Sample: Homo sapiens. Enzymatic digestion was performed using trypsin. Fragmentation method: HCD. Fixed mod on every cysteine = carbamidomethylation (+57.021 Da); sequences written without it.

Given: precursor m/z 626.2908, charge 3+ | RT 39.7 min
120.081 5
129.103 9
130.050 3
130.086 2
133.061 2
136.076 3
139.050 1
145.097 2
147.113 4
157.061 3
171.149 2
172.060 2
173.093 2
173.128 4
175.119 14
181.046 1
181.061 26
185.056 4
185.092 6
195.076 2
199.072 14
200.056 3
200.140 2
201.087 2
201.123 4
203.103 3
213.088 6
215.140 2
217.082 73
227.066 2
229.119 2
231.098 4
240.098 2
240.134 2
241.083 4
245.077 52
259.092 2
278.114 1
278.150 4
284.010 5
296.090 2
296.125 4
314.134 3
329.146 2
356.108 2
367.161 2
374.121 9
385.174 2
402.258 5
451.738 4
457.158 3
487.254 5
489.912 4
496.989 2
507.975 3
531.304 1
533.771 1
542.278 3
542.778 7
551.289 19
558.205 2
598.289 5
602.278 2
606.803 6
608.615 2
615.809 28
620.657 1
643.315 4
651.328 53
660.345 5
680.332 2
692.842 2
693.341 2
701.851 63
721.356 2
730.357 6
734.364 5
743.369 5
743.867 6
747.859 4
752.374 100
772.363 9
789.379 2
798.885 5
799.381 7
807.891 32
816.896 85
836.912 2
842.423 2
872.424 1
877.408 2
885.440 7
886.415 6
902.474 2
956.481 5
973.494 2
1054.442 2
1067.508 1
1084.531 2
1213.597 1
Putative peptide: DQ[Deamidated]ETTAEQALEEEARR
Estimated confidence: 99%
PTMs: deamidation on Q2; Chemical formula: C74H121N23O34; Calculated monoisotopic mass: 1875.8446 Da; Precursor mass error: +3.2 ppm; Protein: Rab11 family-interacting protein 4 (RAB11FIP4, Q86YS3); Position in protein: 388-403; Species: Homo sapiens; Order not fixed by the main ion series: D1-Q2, A14-R15
Annotated peaks: 145.097 int. TA-CO; 173.093 int. TA; 175.119 y1; 185.092 int. TT-H2O; 201.087 int. AE; 203.103 int. TT; 213.088 int. ET-H2O; 217.082 a2; 227.066 b2-H2O; 231.098 int. ET; 241.083 int. Q[Deamidated]E-H2O; 245.077 b2; 259.092 int. Q[Deamidated]E; 329.146 int. AEQ; 356.108 b3-H2O; 374.121 b3; 402.258 y3; 451.738 y7^2; 457.158 b4-H2O; 487.254 y8^2; 531.304 y4; 542.278 y9-H2O^2; 542.778 y9-NH3^2; 551.289 y9^2; 558.205 b5-H2O; 606.803 y10-H2O^2; 615.809 y10^2; 643.315 y5-NH3; 651.328 y11^2; 660.345 y5; 692.842 y12-H2O^2; 693.341 y12-NH3^2; 701.851 y12^2; 743.369 y13-H2O^2; 743.867 y13-NH3^2; 752.374 y13^2; 772.363 y6-NH3; 789.379 y6; 807.891 y14-H2O^2; 816.896 y14^2; 872.424 y15-H2O^2; 885.440 y7-NH3; 902.474 y7; 956.481 y8-NH3; 1084.531 y9-NH3; 1213.597 y10-NH3